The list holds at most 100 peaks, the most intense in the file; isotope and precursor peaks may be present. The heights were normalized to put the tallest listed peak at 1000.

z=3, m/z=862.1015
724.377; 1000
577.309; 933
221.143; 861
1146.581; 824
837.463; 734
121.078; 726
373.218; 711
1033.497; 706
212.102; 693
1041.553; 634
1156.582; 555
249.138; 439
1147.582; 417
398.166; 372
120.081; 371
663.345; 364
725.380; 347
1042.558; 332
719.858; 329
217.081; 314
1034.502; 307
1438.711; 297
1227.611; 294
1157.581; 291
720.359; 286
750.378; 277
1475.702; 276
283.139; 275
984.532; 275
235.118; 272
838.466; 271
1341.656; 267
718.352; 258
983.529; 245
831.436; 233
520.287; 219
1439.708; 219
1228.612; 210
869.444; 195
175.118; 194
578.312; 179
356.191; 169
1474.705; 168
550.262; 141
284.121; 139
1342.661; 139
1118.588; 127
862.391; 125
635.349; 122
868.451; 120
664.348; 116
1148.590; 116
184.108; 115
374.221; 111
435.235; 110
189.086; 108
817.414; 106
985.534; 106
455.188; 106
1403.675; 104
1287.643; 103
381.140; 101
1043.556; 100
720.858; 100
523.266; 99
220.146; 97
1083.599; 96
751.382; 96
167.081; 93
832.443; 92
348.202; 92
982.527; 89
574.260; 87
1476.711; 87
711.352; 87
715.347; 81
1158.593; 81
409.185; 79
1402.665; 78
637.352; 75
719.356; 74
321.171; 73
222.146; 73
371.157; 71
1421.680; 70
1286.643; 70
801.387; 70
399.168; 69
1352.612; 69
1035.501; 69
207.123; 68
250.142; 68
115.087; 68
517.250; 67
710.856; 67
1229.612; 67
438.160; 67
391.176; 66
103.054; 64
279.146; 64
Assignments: y1 (175.118) | y3 (373.218) | y4 (520.287) | y5 (577.309) | y6 (724.377) | y7 (837.463) | y8 (984.532) | y9 (1041.553) | y10 (1156.582) | y11 (1227.611) | y12 (1341.656) | y13 (1438.711) | y13++ (719.858) | y16++ (869.444) | b2 (217.081) | b5 (550.262) | b6 (663.345) | b7 (750.378) | b10 (1033.497) | b10++ (517.250) | b11 (1146.581) | y3-NH3 (356.191) | y13-NH3 (1421.680) | y13-H2O++ (710.856) | y13-NH3++ (711.352) | a2 (189.086) | a6 (635.349) | a11 (1118.588) | int(PN-CO) (184.108) | int(PH-CO) (207.123) | int(PN) (212.102) | int(PH) (235.118) | int(PNA) (283.139) | int(PHI) (348.202) | int(SPAD) (371.157) | int(PNAD) (398.166) | int(PHIS) (435.235) | int(PNADG) (455.188) | immonium F (120.081) | y3 13C (374.221) | int(PNAD) 13C (399.168) | y5 13C (578.312) | b6 13C (664.348) | y13++ 13C (720.359) | y13++ 13C2 (720.858) | y6 13C (725.380) | b7 13C (751.382) | y7 13C (838.466) | y8 13C (985.534) | b10 13C (1034.502) | b10 13C2 (1035.501) | y9 13C (1042.558) | y9 13C2 (1043.556) | b11 13C (1147.582) | b11 13C2 (1148.590) | y10 13C (1157.581) | y10 13C2 (1158.593) | y11 13C (1228.612) | y11 13C2 (1229.612) | y12 13C (1342.661) | y13 13C (1439.708)
Interpretation: SEVPHISPADLPNADGFLFGFPTR
Posterior probability: 99%
Not ruled out: -
Calculated mass: 2583.2758 Da
Share of listed intensity explained: 74%
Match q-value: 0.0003
Protein match: NAD(P)H dehydrogenase (quinone) (LOC112287607, A9RW94)
Location: 58-81
Species: Physcomitrium patens
Neutral mass: 2583.283 Da

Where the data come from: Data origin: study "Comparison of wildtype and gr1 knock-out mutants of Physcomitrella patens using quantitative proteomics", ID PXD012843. In terms of species, the sample is from Physcomitrium patens. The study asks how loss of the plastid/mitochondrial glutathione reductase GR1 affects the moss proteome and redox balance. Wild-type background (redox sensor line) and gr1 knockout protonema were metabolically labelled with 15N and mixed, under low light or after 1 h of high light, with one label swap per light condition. The digesting enzyme was trypsin. The peptide ions were fragmented by HCD; the mass spectrometer was Q Exactive.